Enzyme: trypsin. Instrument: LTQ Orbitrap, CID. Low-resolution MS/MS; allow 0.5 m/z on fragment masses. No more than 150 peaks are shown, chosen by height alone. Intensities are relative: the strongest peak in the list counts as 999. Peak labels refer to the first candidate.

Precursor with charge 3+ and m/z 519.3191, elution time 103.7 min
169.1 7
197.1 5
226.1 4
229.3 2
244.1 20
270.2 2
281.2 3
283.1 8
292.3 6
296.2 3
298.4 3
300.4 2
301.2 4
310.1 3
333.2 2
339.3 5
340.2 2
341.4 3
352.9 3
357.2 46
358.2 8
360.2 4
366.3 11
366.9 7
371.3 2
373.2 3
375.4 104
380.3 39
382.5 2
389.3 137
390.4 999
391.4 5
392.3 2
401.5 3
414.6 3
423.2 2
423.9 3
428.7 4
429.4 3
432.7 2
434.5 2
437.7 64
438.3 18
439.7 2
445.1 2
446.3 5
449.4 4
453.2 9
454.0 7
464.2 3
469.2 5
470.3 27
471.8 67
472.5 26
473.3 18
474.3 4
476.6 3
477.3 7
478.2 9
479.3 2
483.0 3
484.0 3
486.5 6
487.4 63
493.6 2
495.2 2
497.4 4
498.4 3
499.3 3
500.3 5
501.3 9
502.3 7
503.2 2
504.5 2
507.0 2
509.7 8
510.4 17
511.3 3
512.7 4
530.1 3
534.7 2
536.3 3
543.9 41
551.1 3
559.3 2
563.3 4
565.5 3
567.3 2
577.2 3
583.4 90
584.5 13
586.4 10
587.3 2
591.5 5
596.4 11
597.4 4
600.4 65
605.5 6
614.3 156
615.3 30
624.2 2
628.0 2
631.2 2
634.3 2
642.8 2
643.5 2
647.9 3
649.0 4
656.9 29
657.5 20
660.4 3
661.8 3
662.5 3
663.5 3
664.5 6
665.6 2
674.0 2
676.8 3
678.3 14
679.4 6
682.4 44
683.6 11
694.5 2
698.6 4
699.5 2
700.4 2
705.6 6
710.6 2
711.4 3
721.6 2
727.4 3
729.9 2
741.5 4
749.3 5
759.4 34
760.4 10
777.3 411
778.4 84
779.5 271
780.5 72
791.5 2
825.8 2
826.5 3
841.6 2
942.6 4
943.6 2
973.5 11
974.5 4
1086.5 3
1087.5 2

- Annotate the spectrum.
  244.1	y2
357.2	y3
470.3	y4
583.4	y5
682.4	y6
779.5	y7
390.4	y7^2
471.8	y8^2
614.3	b6
777.3	b7
389.3	b7^2
437.7	b8^2
487.4	b9^2
543.9	b10^2
600.4	b11^2
656.9	b12^2
759.4	b7-18
380.3	b7-18^2
358.2	y3 iso1
584.5	y5 iso1
615.3	b6 iso1
683.6	y6 iso1
760.4	b7-18 iso1
778.4	b7 iso1
780.5	y7 iso1

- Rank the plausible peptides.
  DGKVTLYPVILLPK - 99%

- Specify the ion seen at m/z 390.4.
  The ion y7^2 accounts for m/z 390.4: the last 7 residues (PVILLPK), charge 2+.

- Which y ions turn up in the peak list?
  y2, y3, y4, y5, y6, y7 and y8.

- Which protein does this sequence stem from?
  Adenosine kinase (KIW84_061963, A0A9D5A7P3, Pisum sativum), residues 272 to 285.